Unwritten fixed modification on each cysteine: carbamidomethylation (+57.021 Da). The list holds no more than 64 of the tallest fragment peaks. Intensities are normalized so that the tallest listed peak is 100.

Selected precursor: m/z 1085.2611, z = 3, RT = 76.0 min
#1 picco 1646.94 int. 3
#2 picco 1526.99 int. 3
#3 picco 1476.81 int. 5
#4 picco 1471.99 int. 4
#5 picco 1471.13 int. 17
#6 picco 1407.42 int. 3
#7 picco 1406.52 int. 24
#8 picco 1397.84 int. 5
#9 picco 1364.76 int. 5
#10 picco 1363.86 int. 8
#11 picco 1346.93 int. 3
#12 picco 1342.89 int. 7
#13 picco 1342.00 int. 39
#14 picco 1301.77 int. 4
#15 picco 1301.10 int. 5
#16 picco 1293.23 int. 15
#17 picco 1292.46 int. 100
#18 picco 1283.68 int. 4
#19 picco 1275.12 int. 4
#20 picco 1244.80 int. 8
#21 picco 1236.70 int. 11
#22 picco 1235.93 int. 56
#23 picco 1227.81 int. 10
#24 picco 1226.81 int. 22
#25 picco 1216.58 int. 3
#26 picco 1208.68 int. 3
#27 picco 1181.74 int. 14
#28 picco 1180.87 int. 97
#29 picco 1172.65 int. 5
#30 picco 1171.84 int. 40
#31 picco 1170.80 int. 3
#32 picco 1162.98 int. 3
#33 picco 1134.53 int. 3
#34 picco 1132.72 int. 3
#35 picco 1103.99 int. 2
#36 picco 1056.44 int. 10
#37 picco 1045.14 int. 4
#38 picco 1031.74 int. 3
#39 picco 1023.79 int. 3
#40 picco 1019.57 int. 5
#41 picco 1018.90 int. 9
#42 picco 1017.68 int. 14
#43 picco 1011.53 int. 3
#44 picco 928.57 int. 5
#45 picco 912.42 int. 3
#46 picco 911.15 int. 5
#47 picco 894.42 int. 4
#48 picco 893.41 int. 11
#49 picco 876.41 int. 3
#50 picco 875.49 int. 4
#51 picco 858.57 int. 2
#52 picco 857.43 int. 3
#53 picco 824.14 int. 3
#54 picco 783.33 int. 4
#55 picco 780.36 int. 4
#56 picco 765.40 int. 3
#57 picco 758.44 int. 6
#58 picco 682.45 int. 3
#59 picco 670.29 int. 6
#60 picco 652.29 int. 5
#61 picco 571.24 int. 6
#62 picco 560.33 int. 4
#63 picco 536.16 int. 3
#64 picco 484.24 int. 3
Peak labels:
  560.33 y(4)
  571.24 b(5)
  652.29 b(6)-18
  670.29 b(6)
  682.45 y(12)^2
  758.44 y(6)
  765.40 b(7)-18
  783.33 b(7)
  857.43 y(7)
  893.41 b(8)-18
  928.57 y(8)
  1056.44 y(28)^3 or y(9)
  1171.84 y(21)^2
  1208.68 y(11)-18
  1216.58 b(11)-18
  1226.81 y(11)
  1227.81 y(11) iso1
  1235.93 y(22)^2
  1292.46 y(23)^2
  1342.00 y(24)^2
  1363.86 y(12)
  1364.76 y(12) iso1
  1397.84 y(25)-18^2
  1406.52 y(25)^2
  1471.13 y(26)^2
  1476.81 y(13)
  1646.94 y(15)
Top hit: SPQEEVLQPLIN[-17.0265]LYGLLHGLQAVVVQQER
ID confidence: 25%
Runners-up: SPQEEVLQ[-17.0265]PLINLYGLLHGLQAVVVQQER, probability 15%
Positional isomers that this scan does not fully resolve.

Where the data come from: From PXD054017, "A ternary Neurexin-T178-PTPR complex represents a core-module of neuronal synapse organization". Organisms in this study: Mus musculus and Rattus norvegicus. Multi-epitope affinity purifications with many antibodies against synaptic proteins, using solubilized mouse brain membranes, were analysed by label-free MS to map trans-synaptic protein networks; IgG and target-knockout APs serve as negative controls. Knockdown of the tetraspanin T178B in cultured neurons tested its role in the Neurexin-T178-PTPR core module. Recorded for this sample: material: brain membrane fraction; genotype: NRX3 knockout; treatment: affinity purification with anti-NRX3; method: Orbitrap Elite, CID top10. Digestion enzyme: trypsin. The fragmentation method was CID. Fragment m/z values are accurate only to about 0.5.